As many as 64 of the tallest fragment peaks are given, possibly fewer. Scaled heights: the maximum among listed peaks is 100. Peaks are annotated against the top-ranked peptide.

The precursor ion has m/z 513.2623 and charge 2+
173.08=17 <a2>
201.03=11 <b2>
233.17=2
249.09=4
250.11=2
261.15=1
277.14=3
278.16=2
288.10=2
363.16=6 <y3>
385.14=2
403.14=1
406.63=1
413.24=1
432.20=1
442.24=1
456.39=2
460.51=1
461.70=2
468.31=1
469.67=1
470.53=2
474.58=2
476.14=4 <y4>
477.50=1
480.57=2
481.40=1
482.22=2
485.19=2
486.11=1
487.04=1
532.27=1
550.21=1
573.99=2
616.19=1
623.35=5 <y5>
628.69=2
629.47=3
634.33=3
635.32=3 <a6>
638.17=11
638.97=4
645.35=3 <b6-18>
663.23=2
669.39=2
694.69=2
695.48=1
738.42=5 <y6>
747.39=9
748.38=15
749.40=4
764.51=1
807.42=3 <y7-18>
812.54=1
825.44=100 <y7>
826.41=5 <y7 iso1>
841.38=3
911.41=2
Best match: SISDFLSEK (firm, 99%)
PTMs: none; Explained intensity: 59%; Bonds covered: 5 of 8; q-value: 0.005; Protein: ABC3 transporter permease C-terminal domain-containing protein (mhp452, Q600K3); Residues the ladder does not order: S1-I2, S7-K9

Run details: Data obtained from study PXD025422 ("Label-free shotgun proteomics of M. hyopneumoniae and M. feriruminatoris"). The study covers Mesomycoplasma hyopneumoniae 232 and Mycoplasma feriruminatoris. Recorded for this sample: strain: 232; material: cells; medium: Hayflick medium without glucose with 0.5% sodium pyruvate; time: 48 h growth. Digestion was done with trypsin. For these measurements the instrument was LTQ Orbitrap Velos and fragmentation was done by CID. Fragment m/z values are accurate only to about 0.5.